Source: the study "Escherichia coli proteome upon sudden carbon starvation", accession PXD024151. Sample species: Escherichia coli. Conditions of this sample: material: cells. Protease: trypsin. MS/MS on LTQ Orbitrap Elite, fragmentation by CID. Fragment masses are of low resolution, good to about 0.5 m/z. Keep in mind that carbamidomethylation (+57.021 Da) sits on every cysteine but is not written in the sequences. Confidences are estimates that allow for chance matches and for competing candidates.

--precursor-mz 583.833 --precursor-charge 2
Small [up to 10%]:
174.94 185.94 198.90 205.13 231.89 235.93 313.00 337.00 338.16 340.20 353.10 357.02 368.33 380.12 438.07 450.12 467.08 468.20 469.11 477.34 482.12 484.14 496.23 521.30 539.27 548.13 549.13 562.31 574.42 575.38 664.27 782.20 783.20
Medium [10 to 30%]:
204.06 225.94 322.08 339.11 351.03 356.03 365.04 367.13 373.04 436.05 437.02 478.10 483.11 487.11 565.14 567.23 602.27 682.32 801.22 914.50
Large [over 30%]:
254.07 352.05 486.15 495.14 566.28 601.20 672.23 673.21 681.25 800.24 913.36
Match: GPVLQADPTLR, almost certain
Modified residues: none; Monoisotopic mass: 1165.6455 Da; Intensity explained: 67%; Bond coverage: 6 of 10; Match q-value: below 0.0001; Neutral mass: 1165.651 Da; Order not fixed by the main ion series: G1-V3, P8-L10
Labelled peaks: 174.94 (y1), 225.94 (a3), 235.93 (b3-H2O), 254.07 (b3), 339.11 (a4), 367.13 (b4), 368.33 (b4 M+1), 478.10 (b5-NH3), 486.15 (y4), 487.11 (y4 M+1), 495.14 (b5), 496.23 (b5 M+1), 548.13 (b6-H2O), 549.13 (b6-NH3), 566.28 (b6), 567.23 (b6 M+1), 601.20 (y5), 602.27 (y5 M+1), 664.27 (b7-NH3), 672.23 (y6), 673.21 (y6 M+1), 681.25 (b7), 682.32 (b7 M+1), 782.20 (y7-H2O), 783.20 (y7-NH3), 800.24 (y7), 801.22 (y7 M+1), 913.36 (y8), 914.50 (y8 M+1)